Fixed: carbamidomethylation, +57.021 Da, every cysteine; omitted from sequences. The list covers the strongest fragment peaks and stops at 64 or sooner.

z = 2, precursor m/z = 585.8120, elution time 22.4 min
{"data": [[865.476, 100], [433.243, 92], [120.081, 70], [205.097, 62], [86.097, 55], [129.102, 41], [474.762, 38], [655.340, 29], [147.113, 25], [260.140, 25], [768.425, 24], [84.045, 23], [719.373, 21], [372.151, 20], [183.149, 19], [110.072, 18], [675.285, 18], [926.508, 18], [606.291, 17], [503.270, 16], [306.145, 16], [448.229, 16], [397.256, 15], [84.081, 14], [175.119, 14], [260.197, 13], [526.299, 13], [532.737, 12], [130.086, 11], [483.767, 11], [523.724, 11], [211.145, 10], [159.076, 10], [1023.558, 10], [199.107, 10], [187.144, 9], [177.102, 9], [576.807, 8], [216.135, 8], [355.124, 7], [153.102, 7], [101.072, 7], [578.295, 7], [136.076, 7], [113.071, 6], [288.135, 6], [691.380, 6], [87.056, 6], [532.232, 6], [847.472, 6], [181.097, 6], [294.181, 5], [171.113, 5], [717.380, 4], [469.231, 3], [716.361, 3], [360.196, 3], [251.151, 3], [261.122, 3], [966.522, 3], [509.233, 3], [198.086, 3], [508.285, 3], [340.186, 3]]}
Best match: FGTPLEEHLK
Est. probability: 99%
Matched intensity: 78%
Cleavages seen: 8 of 9
Observed mass: 1169.609 Da
Matched peaks:
imm(E-H2O): 84.05
imm(K-NH3): 84.08
imm(L/I): 86.10
imm(H): 110.07
imm(F): 120.08
y1-H2O: 129.10
y1-NH3: 130.09
y1: 147.11
internal GT: 159.08
internal TP-CO: 171.11
a2: 177.10
internal TP-H2O: 181.10
internal PL-CO: 183.15
internal TP: 199.11
b2: 205.10
internal PL: 211.15
internal HL: 251.15
y2: 260.20
b3-H2O: 288.14
b3: 306.15
internal PLE: 340.19
y3: 397.26
y7 2+: 433.24
internal PLEE: 469.23
y8-H2O 2+: 474.76
y8 2+: 483.77
y9-H2O 2+: 503.27
y4-H2O: 508.29
internal LEEH: 509.23
y4: 526.30
p-H2O 2+: 576.81
internal PLEEH: 606.29
y5: 655.34
internal PLEEHL: 719.37
y6: 768.43
y7-H2O: 847.47
y7: 865.48
y8: 966.52

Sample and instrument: The sample originates from Homo sapiens. The sample: run type: fraction series; strain: Hep3B; material: cells; health: hepatocellular carcinoma; method: Q Exactive, data-dependent LC-MS/MS; fraction: fraction 4. Dissociation method: HCD.